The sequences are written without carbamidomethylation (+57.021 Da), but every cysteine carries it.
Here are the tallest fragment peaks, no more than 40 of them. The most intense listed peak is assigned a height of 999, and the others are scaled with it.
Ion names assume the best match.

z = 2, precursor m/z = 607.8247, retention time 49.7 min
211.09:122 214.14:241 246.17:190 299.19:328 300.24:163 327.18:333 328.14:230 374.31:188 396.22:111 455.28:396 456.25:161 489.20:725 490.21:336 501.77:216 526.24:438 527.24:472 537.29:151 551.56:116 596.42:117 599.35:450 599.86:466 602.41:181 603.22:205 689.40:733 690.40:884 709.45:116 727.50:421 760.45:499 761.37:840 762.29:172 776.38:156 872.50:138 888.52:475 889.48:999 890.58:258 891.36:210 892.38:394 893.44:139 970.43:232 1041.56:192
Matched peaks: y_2 +AR = 246.17, y_3 +Q = 374.31, y_4 +D = 489.20, y_5 +L = 602.41, y_6 +S = 689.40, y_7 +A = 760.45, y_8 +Q = 888.52, y_9++ +I = 501.77, b_3 +AAA = 214.14, b_4 +I = 327.18, b_5 +Q = 455.28, b_6 +A = 526.24, b_7-NH3 = 596.42, b_8-NH3 = 709.45, a_4 = 299.19, b_5 isotope = 456.25
Top candidate: AAAIQASLDQAR (prob. 0.99)
Mods: none
Precursor mass error: -5.5 ppm
Matched intensity: 40%
Taxon: Prymnesium parvum

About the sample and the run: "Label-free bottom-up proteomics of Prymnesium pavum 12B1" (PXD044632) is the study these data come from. Source organism: Prymnesium parvum. Experimental condition: strain: 12B1; material: lyophilized cell pellet; extract: tryptic peptides (urea/SDS lysate). Proteolytic enzyme: trypsin. The mass spectrometer used was Orbitrap Fusion, with CID as the fragmentation method. Low-resolution MS/MS; allow 0.5 m/z on fragment masses.